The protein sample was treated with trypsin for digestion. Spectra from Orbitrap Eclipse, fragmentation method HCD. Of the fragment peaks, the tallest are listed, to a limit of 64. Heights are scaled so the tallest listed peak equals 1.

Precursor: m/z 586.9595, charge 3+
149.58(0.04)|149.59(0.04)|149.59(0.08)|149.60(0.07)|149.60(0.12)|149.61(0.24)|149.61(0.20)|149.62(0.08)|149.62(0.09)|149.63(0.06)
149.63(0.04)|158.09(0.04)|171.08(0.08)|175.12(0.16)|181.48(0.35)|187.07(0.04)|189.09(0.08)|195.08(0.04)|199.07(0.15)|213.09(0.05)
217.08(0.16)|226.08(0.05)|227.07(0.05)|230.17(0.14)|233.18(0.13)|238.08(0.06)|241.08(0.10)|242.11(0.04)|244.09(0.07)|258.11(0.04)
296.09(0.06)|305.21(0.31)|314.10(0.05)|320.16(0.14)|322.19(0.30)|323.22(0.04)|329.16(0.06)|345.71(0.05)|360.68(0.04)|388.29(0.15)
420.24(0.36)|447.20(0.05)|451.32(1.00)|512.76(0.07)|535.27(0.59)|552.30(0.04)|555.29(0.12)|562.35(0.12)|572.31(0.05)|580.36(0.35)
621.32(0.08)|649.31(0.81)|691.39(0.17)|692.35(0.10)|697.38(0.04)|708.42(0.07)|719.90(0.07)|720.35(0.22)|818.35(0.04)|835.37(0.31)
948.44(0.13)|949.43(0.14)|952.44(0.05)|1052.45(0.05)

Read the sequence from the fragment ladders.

At charge 3+, a precursor m/z of 586.9595 gives a neutral mass of 1757.857 Da.

From a start of water plus a proton (19.018), the y ions read from the C-terminal end:
y1 451.32: +432.30 = K(+304.21)
y2 580.36: +129.04 = E
y3 708.42: +128.06 = Q
End of the y ladder to MH+: 1050.44 = a stretch that the mass alone does not identify

Series: b; read from: N-terminus; start: a proton (1.007):
b1 420.24: +419.23 = D with the terminal +304.21
b2 535.27: +115.03 = D
b3 649.31: +114.04 = N
b4 720.35: +71.04 = A
b5 835.37: +115.02 = D

b 835.37 plus y 708.42 differs from the neutral mass plus two protons by 216.08 = perhaps D + T, or E + S (order unknown)

Putting the steps together: [TMTpro]-DDNAD[gap 216.08]QEK[TMTpro]. This is not a full sequence.

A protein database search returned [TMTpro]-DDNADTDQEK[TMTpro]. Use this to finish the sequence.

TD accounts for the 216.08 gap (calc. 216.075).
Whole peptide: calculated 1757.856 Da, measured 1757.857.

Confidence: 99%
Peaks accounted for:
ion	m/z
y1	451.32
b3	649.31
b2	535.27
b1	420.24
y2	580.36
b5	835.37
intact tag	305.21
b4	720.35
y3-NH3	691.39
internal DT	217.08
internal DT-H2O	199.07
y2-H2O	562.35
a4	692.35
a3	621.32
internal DT-CO	189.09
internal DQ	244.09
y3	708.42
y3-H2O++	345.71
internal QE	258.11
b5-NH3	818.35
internal AD	187.07